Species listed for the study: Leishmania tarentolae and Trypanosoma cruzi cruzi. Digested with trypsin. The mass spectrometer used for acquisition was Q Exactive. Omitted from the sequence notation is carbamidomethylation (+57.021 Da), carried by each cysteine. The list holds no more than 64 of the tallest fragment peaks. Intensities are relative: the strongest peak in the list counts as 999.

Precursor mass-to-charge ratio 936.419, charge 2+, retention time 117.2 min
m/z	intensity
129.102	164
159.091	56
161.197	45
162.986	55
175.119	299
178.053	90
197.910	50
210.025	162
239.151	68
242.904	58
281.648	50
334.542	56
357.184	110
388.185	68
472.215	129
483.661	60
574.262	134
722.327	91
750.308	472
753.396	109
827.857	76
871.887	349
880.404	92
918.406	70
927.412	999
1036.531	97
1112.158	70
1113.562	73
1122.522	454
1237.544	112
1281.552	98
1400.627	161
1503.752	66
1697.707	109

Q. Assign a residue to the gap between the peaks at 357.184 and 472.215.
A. The residue mass of aspartate (D) is 115.027, which matches the gap of 115.031.

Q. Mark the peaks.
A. 159.09 -> imm W, 175.12 -> y1+, 357.18 -> b3+, 388.19 -> y3-NH3+, 472.22 -> b4+, 574.26 -> y4-NH3+, 722.33 -> y5+, 750.31 -> b6+, 827.86 -> y13-NH3++, 871.89 -> y14++, 880.40 -> y7+, 927.41 -> parent-H2O++, 1122.52 -> y9+, 1237.54 -> y10+, 1281.55 -> b11+, 1400.63 -> y11+, 1697.71 -> b14+

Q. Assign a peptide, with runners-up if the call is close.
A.
* EARDYDELSAMWTER (0.99)

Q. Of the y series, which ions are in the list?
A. y1, y5, y7, y9, y10, y11 and y14.